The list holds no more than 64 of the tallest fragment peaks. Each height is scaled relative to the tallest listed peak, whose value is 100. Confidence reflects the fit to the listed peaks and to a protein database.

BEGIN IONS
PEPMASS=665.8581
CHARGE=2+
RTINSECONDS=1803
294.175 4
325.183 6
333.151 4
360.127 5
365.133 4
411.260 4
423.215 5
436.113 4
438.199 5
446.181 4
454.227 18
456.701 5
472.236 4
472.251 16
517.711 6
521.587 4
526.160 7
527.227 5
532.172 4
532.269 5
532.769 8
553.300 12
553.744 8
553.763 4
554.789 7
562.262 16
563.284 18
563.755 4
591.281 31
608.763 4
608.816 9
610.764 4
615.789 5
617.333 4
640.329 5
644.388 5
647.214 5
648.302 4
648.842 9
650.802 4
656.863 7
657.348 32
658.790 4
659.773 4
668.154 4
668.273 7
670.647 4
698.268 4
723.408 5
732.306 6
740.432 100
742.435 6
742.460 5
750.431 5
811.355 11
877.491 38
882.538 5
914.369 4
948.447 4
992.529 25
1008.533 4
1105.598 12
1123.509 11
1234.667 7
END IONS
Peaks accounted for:
740.432  y6
877.491  y7
992.529  y8
1105.598  y9
553.300  y9 2+
617.333  y10 2+
454.227  b4
591.281  b5
723.408  y6-NH3
608.816  y10-NH3 2+
563.284  a5
657.348  prec-NH3 2+
325.183  int PNL
Candidate: PQLDHPNLIQR
Confidence: 99%
PTMs: none
Calculated mass: 1329.7153 Da
Mass error: -10.3 ppm
Matched intensity: 52%
Bond coverage: 5 of 10
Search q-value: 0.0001
Measured neutral mass: 1329.702 Da

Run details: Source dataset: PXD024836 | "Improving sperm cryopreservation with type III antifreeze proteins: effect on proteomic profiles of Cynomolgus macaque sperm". Conditions of this sample: organism: Macaca fascicularis; material: sperm. Digest: trypsin. The instrument used was timsTOF Pro.